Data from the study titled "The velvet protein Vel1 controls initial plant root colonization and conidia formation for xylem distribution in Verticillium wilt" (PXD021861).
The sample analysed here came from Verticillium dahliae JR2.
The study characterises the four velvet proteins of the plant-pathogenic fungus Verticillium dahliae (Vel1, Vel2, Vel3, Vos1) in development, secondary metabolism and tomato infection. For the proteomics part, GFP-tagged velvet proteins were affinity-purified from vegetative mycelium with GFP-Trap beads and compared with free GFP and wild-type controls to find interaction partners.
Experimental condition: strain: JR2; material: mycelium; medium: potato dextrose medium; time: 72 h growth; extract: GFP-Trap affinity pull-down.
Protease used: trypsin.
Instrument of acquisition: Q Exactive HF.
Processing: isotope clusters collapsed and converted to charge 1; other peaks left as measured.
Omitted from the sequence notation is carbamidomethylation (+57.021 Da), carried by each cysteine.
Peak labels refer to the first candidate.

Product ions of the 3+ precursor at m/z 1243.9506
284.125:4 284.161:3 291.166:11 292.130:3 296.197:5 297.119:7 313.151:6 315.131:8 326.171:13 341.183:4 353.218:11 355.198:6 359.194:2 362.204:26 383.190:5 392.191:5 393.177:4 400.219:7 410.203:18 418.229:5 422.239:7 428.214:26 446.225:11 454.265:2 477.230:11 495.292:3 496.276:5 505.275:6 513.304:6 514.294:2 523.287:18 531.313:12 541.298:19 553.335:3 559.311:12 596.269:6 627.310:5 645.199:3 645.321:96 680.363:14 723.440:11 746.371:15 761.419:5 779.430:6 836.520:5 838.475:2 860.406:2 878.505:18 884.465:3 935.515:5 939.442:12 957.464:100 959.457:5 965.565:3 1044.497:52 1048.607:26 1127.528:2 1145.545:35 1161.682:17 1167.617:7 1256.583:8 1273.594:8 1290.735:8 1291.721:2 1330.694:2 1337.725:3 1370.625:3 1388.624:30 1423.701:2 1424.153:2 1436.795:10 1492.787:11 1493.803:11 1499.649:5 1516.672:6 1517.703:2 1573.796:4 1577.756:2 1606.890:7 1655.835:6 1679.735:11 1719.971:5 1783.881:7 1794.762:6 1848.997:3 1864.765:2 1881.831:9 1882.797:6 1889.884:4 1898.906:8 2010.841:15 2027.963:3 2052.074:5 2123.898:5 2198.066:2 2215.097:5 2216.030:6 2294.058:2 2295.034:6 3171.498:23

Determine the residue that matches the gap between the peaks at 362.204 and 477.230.
They sit 115.026 apart, and that matches aspartate (D) (residue mass 115.027).

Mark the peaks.
y3 +GSK	291.166
y4 +A	362.204
y5 +D	477.230
y7 +PA	645.321
y8 +T	746.371
y9 +N	860.406
y10 +P	957.464
y11 +S	1044.497
y12 +T	1145.545
y13 +Q	1273.594
y14 +D	1388.624
y15 +Q	1516.672
y16 +Y	1679.735
y17 +D	1794.762
y18 +S	1881.831
y19 +E	2010.841
y20 +I	2123.898
y22 +GI	2294.058
y27 2+	1423.701
y30 +PID	3171.498
b4	359.194
b5 +S	446.225
b6 +I	559.311
b9 +PID	884.465
b13	1337.725
b14 +V	1436.795
b15 +G	1493.803
b16 +I	1606.890
b17 +I	1719.971
b18 +E	1848.997
y7-H2O	627.310
y10-H2O	939.442
y12-H2O	1127.528
y13-NH3	1256.583
y14-H2O	1370.625
y15-NH3	1499.649
y18-NH3	1864.765
y30-NH3 2+	1577.756
b4-H2O	341.183
b5-H2O	428.214
b6-H2O	541.298
b35-NH3 2+	1783.881
a5	418.229
a6	531.313
int PAD	284.125
int YQ	292.130
int PNT	313.151
int ADAG	315.131
int PID	326.171
int PEK	355.198
int PNTP	410.203
int PEKV	454.265
int PEKVV	553.335
int PNTPAD	596.269
int PIDPEK	680.363

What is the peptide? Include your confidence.
IGSTSIPIDPEKVVGIIESDYQDQTSPNTPADAGSK (prob. 99%)

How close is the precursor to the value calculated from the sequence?
Calculated m/z 1243.9496 implies an error of +0.8 ppm.

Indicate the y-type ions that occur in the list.
y3, y4, y5, y7, y8, y9, y10, y11, y12, y13, y14, y15, y16, y17, y18, y19, y20, y22, y27 and y30.

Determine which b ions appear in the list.
b4, b5, b6, b9, b13, b14, b15, b16, b17 and b18.